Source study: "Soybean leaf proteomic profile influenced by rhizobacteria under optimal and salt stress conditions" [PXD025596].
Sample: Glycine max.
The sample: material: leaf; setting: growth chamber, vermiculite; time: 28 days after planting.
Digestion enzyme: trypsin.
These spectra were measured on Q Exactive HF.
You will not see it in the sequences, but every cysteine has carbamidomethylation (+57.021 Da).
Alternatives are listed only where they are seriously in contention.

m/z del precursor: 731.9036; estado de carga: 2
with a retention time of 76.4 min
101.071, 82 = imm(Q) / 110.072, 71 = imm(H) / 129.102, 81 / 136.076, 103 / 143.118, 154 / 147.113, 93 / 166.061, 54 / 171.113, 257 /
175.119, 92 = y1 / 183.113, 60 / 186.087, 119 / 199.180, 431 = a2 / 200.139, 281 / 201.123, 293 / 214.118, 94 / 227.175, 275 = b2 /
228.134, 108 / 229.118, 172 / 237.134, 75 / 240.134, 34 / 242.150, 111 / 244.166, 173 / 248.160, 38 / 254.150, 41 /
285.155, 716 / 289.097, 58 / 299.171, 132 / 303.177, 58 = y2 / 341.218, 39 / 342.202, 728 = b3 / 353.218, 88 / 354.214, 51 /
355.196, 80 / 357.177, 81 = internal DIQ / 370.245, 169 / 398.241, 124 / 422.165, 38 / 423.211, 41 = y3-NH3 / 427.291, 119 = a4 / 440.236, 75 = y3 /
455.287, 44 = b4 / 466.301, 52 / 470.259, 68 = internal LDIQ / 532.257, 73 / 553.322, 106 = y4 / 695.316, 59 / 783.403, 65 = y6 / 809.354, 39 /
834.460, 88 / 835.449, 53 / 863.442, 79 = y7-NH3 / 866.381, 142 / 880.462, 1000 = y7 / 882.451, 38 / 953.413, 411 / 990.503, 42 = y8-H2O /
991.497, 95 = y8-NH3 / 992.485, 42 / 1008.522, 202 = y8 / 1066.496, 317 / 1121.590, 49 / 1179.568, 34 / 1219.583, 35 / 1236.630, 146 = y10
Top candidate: ILDIQPTEIHQR
Confidence in the match: 99%
Modified residues: none
Chemical formula: C64H107N19O20
Theoretical neutral mass: 1461.7940 Da
Error: -0.9 ppm
Share of listed intensity explained: 43%
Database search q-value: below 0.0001
Measured neutral mass: 1461.793 Da
Another precursor seems to contribute: VANILSGNYCQPK, charge 2, m/z 732.37; its peaks: 147.11 -> y1, 171.11 -> b2, 244.17 -> y2, 285.16 -> b3, 398.24 -> b4, 532.26 -> y4, 695.32 -> y5, 866.38 -> y7, 953.41 -> y8, 1066.50 -> y9